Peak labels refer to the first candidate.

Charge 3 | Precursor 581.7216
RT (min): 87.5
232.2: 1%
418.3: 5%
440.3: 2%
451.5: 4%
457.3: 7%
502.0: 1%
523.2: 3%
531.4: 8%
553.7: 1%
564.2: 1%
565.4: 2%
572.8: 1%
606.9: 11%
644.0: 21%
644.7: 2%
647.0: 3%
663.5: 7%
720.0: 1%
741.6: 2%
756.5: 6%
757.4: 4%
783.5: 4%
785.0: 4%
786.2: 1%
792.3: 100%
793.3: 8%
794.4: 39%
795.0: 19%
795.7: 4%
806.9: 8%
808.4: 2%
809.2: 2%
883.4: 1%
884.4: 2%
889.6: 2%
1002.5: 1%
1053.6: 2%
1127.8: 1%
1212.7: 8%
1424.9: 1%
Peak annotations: y2 (232.2) | y4 (457.3) | y5 (889.6) | y8 (1212.7) | y8(2+) (606.9) | y9(2+) (663.5) | b1 (418.3) | b2 (531.4) | b4 (741.6) | b6(2+) (644.0) | b8(2+) (756.5) | b9(2+) (785.0)
ID: (+304.21)-LLPLIK(+304.21)PQGR - 0.99
PTMs: a TMTpro tag on the N-terminus and a TMTpro tag on K6
Theoretical neutral mass: 1742.1428 Da
Error: +0.1 ppm
Matched intensity: 27%
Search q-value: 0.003
Protein: Carbonyl reductase [NADPH] 1 (Cbr1, P48758)
Position in protein: 125-134
Organism: Mus musculus
Neutral mass: 1742.143 Da
Order not shown by the fragments: P3-L4, P7-Q8

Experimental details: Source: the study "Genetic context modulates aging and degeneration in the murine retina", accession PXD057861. Species sampled: Mus musculus. Experimental condition: material: retina; mixed conditions: nine mouse strains at 4, 12 and 18 months, both sexes, plus pooled carrier channel. The digesting enzyme was trypsin. Precursors were fragmented using CID; instrument: Orbitrap Eclipse. MS2 resolution: low (0.5 m/z tolerance).